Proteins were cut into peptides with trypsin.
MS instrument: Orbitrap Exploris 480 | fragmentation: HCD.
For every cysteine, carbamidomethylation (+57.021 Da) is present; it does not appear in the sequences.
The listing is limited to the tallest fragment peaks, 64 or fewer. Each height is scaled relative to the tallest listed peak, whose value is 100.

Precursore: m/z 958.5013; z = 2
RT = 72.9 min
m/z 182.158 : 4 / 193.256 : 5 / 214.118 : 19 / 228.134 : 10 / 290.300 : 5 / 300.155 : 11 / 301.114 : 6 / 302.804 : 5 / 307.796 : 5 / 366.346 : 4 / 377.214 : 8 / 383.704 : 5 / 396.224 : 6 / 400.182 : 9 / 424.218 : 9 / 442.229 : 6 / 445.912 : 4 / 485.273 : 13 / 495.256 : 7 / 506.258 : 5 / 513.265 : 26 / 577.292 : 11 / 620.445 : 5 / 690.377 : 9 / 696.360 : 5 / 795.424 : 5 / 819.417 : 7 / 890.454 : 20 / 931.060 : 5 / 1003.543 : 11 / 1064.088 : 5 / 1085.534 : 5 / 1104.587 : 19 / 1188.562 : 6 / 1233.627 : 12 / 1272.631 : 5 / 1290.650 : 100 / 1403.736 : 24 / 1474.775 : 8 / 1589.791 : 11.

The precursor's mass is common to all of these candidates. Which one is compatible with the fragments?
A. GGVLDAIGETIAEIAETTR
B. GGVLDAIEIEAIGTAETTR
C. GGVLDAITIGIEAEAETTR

Candidate A: GGVLDAIGETIAEIAETTR. Totals of matched b and y ions: 16 for A, 10 for B and 10 for C.

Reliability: 0.99
Identified fragments: {"b3": 214.118, "internal LDA": 300.155, "y3": 377.214, "b5-H2O": 424.218, "b5": 442.229, "a6": 485.273, "b6-H2O": 495.256, "y4": 506.258, "b6": 513.265, "y5": 577.292, "y6": 690.377, "y7": 819.417, "y8": 890.454, "y9": 1003.543, "y10": 1104.587, "y11": 1233.627, "y12-H2O": 1272.631, "y12": 1290.650, "y13": 1403.736, "y14": 1474.775, "y15": 1589.791}